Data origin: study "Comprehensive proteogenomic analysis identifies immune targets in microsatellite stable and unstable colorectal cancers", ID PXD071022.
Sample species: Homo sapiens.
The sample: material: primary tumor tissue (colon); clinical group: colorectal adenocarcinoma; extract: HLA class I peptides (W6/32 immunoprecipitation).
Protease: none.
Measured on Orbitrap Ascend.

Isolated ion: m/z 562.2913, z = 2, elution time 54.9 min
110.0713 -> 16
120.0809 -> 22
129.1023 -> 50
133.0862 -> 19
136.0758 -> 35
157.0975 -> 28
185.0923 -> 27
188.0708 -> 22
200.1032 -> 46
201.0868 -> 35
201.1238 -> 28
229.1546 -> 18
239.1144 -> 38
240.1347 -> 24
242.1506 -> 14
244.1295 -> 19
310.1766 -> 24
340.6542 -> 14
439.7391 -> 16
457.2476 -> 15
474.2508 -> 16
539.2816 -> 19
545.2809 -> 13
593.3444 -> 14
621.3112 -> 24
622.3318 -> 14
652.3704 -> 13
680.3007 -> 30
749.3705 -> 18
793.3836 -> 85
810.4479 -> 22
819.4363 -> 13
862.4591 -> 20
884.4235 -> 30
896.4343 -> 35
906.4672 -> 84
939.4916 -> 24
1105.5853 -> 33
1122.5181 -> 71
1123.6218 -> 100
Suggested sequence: SPESAAHLIQA
Match confidence: good
Other contenders: SYRGDTLLQA (speculative)
Modified residues: none | Cleavages seen: 5 of 10 | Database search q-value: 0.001 | Protein's organism: Homo sapiens | Neutral mass: 1122.568 Da | Residues whose order the peaks leave open: S1-P2, S4-H7, Q10-A11
Assigned peaks for the first candidate: imm H at 110.0713; a2 at 157.0975; b2 at 185.0923; y2-H2O at 200.1032; y2-NH3 at 201.0868; b7^2 at 340.6542; b7 at 680.3007; b8 at 793.3836; y8 at 810.4479; b9 at 906.4672; y9 at 939.4916